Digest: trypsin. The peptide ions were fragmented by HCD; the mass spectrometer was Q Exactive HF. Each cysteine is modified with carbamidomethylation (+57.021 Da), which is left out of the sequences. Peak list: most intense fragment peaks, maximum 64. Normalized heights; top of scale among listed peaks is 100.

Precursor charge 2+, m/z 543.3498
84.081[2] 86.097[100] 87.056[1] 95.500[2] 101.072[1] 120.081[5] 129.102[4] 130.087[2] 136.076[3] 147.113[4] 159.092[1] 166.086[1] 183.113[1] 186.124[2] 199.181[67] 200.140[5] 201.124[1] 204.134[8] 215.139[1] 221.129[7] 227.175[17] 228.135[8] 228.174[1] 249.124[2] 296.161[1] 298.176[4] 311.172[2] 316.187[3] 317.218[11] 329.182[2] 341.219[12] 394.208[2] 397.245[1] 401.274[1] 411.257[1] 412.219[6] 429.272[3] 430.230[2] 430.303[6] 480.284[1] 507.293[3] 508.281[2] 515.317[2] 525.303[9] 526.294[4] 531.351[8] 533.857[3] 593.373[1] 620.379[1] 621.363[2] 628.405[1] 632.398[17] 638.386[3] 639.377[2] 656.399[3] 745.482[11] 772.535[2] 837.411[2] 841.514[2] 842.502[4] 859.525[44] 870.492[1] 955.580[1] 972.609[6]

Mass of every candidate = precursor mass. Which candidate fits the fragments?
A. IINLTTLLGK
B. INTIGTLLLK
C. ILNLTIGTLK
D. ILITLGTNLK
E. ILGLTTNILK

Answer: A
Matched fragment ions of the b and y series: 12 for A, 4 for B, 8 for C, 4 for D and 4 for E.

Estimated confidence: very high, 99%
Fragment ions:
84.08 → Imm-K-NH3
86.10 → Imm-L/I
87.06 → Imm-N
129.10 → y1-H2O+
130.09 → y1-NH3+
147.11 → y1+
186.12 → y2-H2O+
199.18 → a2+
200.14 → int IN-CO
204.13 → y2+
215.14 → int LT
227.18 → b2+
228.14 → int IN
298.18 → int LTT-H2O
311.17 → int NLT-H2O
316.19 → int LTT
317.22 → y3+
329.18 → int NLT
341.22 → b3+
429.27 → int LTTL
430.23 → int NLTT
430.30 → y4+
531.35 → y5+
628.41 → a6+
632.40 → y6+
638.39 → b6-H2O+
639.38 → b6-NH3+
656.40 → b6+
745.48 → y7+
841.51 → y8-H2O+
842.50 → y8-NH3+
859.53 → y8+
955.58 → y9-NH3+
972.61 → y9+